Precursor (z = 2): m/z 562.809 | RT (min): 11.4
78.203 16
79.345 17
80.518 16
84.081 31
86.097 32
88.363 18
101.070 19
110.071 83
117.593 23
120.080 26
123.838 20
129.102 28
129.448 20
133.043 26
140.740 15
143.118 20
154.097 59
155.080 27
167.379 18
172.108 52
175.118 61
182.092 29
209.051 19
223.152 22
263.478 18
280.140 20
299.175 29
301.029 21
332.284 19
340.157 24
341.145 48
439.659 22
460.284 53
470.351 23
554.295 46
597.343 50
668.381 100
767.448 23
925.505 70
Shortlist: {"QASAVAHATLR": "99%"}
Molecular formula: C47H81N17O15
Calculated monoisotopic mass: 1123.6098 Da
Matched intensity: 53%
Cleavages seen: 5 of 10
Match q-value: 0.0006
Protein match: Tryptophan--tRNA ligase (trpS, A0A0K2GHJ2)
Organism: Nitrospira moscoviensis
Measured neutral mass: 1123.603 Da
Residues the ladder does not order: Q1-A4, A8-L10
Peak labels:
78.203 16 unassigned
79.345 17 unassigned
80.518 16 unassigned
84.081 31 unassigned
86.097 32 imm L/I
88.363 18 unassigned
101.070 19 a1
110.071 83 imm H
117.593 23 unassigned
120.080 26 unassigned
123.838 20 unassigned
129.102 28 unassigned
129.448 20 unassigned
133.043 26 unassigned
140.740 15 unassigned
143.118 20 unassigned
154.097 59 unassigned
155.080 27 unassigned
167.379 18 unassigned
172.108 52 a2
175.118 61 y1
182.092 29 b2-H2O
209.051 19 unassigned
223.152 22 unassigned
263.478 18 unassigned
280.140 20 int AHA
299.175 29 y5++
301.029 21 unassigned
332.284 19 unassigned
340.157 24 b4-H2O
341.145 48 b4-NH3
439.659 22 unassigned
460.284 53 y4
470.351 23 unassigned
554.295 46 precursor-NH3++
597.343 50 y5
668.381 100 y6
767.448 23 y7
925.505 70 unassigned

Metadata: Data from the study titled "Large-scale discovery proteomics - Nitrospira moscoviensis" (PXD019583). Organism(s): Nitrospira moscoviensis. Conditions of this sample: run type: fraction series; strain: M-1; genome: NZ_CP011801.1; material: cells; medium: NOB mineral salts medium with nitrite; setting: membrane bioreactor, steady state; extract: soluble protein fraction, high pH reversed-phase fractionated; fraction: high pH fraction 3. Enzymatic digestion was performed using trypsin. Measured on Q Exactive.